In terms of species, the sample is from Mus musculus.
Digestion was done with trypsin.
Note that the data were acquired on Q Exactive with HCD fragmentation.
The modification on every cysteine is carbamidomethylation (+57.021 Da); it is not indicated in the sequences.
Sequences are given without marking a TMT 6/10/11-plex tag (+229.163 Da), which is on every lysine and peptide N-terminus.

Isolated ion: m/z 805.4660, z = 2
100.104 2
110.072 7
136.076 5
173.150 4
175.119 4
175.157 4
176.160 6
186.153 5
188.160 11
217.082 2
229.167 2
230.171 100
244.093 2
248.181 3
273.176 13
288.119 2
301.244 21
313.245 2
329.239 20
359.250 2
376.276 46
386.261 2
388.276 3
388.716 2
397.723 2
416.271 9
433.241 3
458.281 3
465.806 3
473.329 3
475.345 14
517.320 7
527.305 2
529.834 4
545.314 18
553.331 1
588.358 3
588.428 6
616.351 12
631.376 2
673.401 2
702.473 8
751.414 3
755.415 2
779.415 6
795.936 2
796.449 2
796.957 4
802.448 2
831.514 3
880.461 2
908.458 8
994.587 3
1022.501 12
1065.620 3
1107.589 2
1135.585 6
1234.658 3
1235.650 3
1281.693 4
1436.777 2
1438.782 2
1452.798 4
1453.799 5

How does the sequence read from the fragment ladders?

With a charge of 2+, the precursor at m/z 805.4660 amounts to 1608.917 Da as a neutral molecule.

The y ladder begins at 19.018 (water plus a proton) and is read from the C-terminus:
y1 376.276: +357.258 = K(+229.16)
y2 475.345: +99.069 = V
y3 588.428: +113.083 = L/I
y4 702.473: +114.045 = N
y5 831.514: +129.041 = E
y6 994.587: +163.073 = Y
y7 1065.620: +71.033 = A
y9 1281.693: +216.073 = a gap, perhaps D + T, or E + S
Last y -> MH+ (whole peptide): 328.23 = V with the terminal +229.16

The b ions, taken from the N-terminus, build up from a proton (1.007):
b1 329.239: +328.232 = V with the terminal +229.16
b2 416.271: +87.032 = S
b3 545.314: +129.043 = E
b4 616.351: +71.037 = A
b5 779.415: +163.064 = Y
b6 908.458: +129.043 = E
b7 1022.501: +114.043 = N
b8 1135.585: +113.084 = L/I
b9 1234.658: +99.073 = V
Whole peptide (MH+, less water) minus the last b ion: 357.26 = K(+229.16)

Matched peptide: VSEAYENLVK. Calculated mass: 1608.913 Da. These steps cannot tell L from I.

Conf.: almost certain, 99%
Peak annotations: y1 (376.276), y2 (475.345), y3 (588.428), y4 (702.473), y5 (831.514), y6 (994.587), y7 (1065.620), y9 (1281.693), b1 (329.239), b2 (416.271), b3 (545.314), b4 (616.351), b5 (779.415), b6 (908.458), b7 (1022.501), b8 (1135.585), b9 (1234.658), y1-NH3 (359.250), b3-H2O (527.305), a1 (301.244), a2 (388.276), a3 (517.320), a4 (588.358), a6 (880.461), a8 (1107.589), precursor-NH3++ (796.957), SE internal (217.082), EN internal (244.093), SEA internal (288.119), imm Y (136.076), tag ion (230.171)